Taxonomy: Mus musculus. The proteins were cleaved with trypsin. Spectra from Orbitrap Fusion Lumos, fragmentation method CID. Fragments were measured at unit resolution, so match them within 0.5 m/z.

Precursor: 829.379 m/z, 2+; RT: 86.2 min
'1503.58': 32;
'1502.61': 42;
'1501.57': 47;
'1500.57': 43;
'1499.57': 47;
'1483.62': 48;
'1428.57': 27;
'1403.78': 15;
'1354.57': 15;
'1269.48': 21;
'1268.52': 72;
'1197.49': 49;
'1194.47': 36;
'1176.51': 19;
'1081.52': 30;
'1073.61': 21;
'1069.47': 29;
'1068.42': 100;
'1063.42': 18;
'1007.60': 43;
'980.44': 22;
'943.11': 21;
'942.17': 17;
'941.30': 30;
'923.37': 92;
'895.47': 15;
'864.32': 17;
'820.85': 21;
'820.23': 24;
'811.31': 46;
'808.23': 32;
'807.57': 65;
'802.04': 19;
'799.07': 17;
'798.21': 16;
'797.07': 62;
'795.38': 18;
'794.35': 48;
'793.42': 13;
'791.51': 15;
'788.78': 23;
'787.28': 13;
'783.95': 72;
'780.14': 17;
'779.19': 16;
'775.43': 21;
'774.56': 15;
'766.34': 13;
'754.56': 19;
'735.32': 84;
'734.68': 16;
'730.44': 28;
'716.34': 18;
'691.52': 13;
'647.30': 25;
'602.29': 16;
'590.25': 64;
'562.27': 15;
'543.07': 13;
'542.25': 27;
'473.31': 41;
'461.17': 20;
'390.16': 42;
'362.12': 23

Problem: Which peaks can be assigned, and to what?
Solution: y6 735.32, y7 +E 864.32, y9 +GF 1068.42, y10 +E 1197.49, y11 +A 1268.52, b1 +(+229.16)-C(+57.02) 390.16, b2 +A 461.17, b3 +E 590.25, b4 +G 647.30, b5 +F 794.35, b6 +E 923.37, b7 +G 980.44, b8 +T 1081.52, b9 +L 1194.47, b10 +C(+57.02) 1354.57, b11 +E 1483.62, b8-H2O 1063.42, b9-H2O 1176.51, a1 362.12, a3 562.27, a5 766.34, precursor-H2O++ 820.23, b5 M+1 795.38, y9 M+1 1069.47, y11 M+1 1269.48

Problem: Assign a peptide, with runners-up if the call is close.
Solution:
* (+229.16)-C(+57.02)AEGFEGTLC(+57.02)ER (prob. 99%)